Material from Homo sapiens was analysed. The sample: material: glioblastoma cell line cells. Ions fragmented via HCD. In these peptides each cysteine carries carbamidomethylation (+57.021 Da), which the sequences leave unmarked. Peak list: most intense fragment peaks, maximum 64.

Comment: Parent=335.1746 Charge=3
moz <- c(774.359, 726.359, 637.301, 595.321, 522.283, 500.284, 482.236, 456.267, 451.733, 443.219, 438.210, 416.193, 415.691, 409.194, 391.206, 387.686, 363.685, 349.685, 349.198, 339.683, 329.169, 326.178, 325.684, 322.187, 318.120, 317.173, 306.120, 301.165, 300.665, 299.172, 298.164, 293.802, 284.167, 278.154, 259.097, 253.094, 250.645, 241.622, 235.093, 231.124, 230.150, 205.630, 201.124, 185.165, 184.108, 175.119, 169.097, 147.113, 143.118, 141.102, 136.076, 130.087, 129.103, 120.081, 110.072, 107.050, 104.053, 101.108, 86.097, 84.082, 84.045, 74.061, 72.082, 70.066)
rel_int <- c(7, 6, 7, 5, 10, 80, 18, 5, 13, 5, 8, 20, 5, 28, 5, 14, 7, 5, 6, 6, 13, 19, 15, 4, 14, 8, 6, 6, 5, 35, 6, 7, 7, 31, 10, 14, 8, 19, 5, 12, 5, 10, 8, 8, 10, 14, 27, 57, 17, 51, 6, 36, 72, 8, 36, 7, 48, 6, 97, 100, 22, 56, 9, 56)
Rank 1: TKHDLMMK
Match probability: 99%
Modified residues: none; Chemical formula: C42H74N12O12S2; Precursor error: +2.9 ppm; Residues the ladder does not order: none
Peak labels: y1++ = 74.061 | imm K-NH3 = 84.082 | imm L/I = 86.097 | imm K = 101.108 | imm M = 104.053 | imm H = 110.072 | y1-H2O = 129.103 | y1-NH3 = 130.087 | y1 = 147.113 | b3++ = 184.108 | b2 = 230.150 | b4++ = 241.622 | internal HD = 253.094 | y2 = 278.154 | b5++ = 298.164 | precursor-H2O+++ = 329.169 | b3-H2O = 349.198 | b6++ = 363.685 | y6++ = 387.686 | y3 = 409.194 | y7-NH3++ = 443.219 | y7++ = 451.733 | b4 = 482.236 | y4 = 522.283 | b5 = 595.321 | y5 = 637.301 | b6 = 726.359 | y6 = 774.359